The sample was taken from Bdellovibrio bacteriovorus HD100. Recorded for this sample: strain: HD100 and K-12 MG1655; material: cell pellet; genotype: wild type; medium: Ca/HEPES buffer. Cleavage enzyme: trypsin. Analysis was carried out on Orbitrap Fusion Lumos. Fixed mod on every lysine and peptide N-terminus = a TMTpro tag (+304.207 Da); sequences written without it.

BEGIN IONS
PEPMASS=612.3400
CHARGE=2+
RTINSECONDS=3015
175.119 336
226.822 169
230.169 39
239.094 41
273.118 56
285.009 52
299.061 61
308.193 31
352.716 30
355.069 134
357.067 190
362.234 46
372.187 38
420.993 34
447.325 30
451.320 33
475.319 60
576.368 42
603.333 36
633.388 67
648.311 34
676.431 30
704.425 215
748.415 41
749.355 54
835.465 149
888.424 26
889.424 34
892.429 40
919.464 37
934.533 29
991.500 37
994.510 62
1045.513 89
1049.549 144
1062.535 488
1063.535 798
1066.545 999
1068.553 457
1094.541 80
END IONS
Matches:
1) GITGAMVDR	near certain, 99%
PTMs: only the fixed ones; Molecular formula: C45[13C]7H91N13[15N]2O16S; Theoretical neutral mass: 1222.6664 Da; Error: -0.8 ppm; Taxon: Bdellovibrio bacteriovorus; Order not shown by the fragments: none
Annotation:
175.119  y1
648.311  y6
749.355  y7
362.234  b1
475.319  b2
576.368  b3
633.388  b4
704.425  b5
835.465  b6
934.533  b7
273.118  y2-17
372.187  y3-17
447.325  a2
676.431  a5
603.333  precursor-18(2+)